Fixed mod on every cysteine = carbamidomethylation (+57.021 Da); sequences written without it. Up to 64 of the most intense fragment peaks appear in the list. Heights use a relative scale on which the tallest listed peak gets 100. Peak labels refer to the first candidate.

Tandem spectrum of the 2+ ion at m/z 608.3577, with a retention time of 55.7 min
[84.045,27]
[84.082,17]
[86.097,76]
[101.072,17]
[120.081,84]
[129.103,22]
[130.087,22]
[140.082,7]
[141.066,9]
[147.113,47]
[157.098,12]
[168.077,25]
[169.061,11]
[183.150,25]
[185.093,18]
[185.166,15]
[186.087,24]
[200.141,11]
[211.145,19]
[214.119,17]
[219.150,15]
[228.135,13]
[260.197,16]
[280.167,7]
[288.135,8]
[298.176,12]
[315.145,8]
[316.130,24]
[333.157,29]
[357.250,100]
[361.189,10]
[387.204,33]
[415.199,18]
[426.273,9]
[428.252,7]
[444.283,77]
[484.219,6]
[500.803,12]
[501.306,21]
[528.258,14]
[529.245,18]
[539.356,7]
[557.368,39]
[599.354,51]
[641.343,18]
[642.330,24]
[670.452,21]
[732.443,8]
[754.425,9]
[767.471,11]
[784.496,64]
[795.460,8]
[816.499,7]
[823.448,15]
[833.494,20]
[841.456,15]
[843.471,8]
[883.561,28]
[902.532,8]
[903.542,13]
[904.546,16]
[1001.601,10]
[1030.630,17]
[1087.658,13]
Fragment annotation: y1 +K = 147.113; y2 +L = 260.197; y3 +P = 357.250; y4 +S = 444.283; y5 +L = 557.368; y6 +I = 670.452; y7 +N = 784.496; y8 +V = 883.561; y9 +F = 1030.630; y10 +G = 1087.658; b2 +QG = 186.087; b3 +F = 333.157; y1-H2O = 129.103; y1-NH3 = 130.087; y4-H2O = 426.273; y5-H2O = 539.356; y7-NH3 = 767.471; b2-H2O = 168.077; b2-NH3 = 169.061; b3-H2O = 315.145; b3-NH3 = 316.130; b4-NH3 = 415.199; b5-H2O = 528.258; b5-NH3 = 529.245; b6-H2O = 641.343; b6-NH3 = 642.330; b7-H2O = 754.425; b8-H2O = 841.456; a1 = 101.072; prec-H2O++ = 599.354; int(SP-CO) = 157.098; int(PL-CO) = 183.150; int(SP) = 185.093; int(NI-CO) = 200.141; int(PL) = 211.145; int(VN) = 214.119; int(NI) = 228.135; int(LSP-H2O) = 280.167; int(LSP) = 298.176; int(FVN) = 361.189; int(NILS) = 428.252; immonium Q-NH3 = 84.045; immonium K-NH3 = 84.082; immonium L/I = 86.097; immonium F = 120.081
Best match: QGFVNILSPLK
Estimated confidence: 99%
Other contenders: none in contention
Modified residues: none | Precursor mass error: -1.2 ppm | Share of listed intensity explained: 83% | Protein match: Pirin N-terminal domain-containing protein (FUG_LOCUS537, A0A4U9F6C7) | Location: 167-177 | Observed mass: 1214.701 Da | Order taken from the database: none

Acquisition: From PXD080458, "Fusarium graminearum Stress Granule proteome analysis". The sample comes from Fusarium graminearum. Experimental condition: extract: stress granule-enriched fraction. The digesting enzyme was trypsin. The data come from Q Exactive.